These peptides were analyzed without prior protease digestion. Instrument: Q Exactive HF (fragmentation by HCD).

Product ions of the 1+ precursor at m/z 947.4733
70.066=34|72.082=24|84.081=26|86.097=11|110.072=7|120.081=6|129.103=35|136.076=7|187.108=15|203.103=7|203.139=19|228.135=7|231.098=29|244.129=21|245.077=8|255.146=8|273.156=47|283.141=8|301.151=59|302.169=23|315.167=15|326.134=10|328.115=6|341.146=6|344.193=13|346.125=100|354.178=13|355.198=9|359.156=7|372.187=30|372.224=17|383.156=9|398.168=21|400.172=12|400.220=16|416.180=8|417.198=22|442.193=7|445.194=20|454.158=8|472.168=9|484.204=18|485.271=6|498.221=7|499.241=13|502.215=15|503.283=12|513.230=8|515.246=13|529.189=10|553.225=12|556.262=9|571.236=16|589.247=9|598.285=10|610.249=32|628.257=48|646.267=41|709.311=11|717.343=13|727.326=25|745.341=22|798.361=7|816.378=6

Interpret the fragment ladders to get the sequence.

The precursor is at m/z 947.4733, its charge is 1+, and its neutral mass is 946.466 Da.

In the b series, reading runs from the N-terminus and begins at a proton (1.007):
b2 231.098: +230.091 = maybe E + T, or M + V; order not shown
b3 346.125: +115.027 = D
b4 445.194: +99.069 = V
b5 502.215: +57.021 = G
b6 589.247: +87.032 = S
b7 646.267: +57.020 = G
b8 745.341: +99.074 = V
b9 816.378: +71.037 = A
Subtract the last b ion from the whole peptide (MH+, less water): 113.08 = L/I

These singly charged ions give only part of the sequence: <230.091>DVGSGVAL. Mass does not tell L from I, so L stands for either.

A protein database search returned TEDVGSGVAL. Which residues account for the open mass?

230.091 Da is TE, whose residues add up to 230.090.
Total: 946.461 Da calculated, 946.466 Da from the precursor.

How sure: 0.99
Identified fragments: {"203.139": "y2", "503.283": "y6", "231.098": "b2", "346.125": "b3", "445.194": "b4", "502.215": "b5", "589.247": "b6", "646.267": "b7", "745.341": "b8", "816.378": "b9", "485.271": "y6-H2O", "484.204": "b5-H2O", "571.236": "b6-H2O", "628.257": "b7-H2O", "727.326": "b8-H2O", "798.361": "b9-H2O", "203.103": "a2", "417.198": "a4", "717.343": "a8", "228.135": "internal GVA", "244.129": "internal VGS", "301.151": "internal VGSG", "315.167": "internal SGVA", "359.156": "internal DVGS", "72.082": "immonium V", "86.097": "immonium L/I"}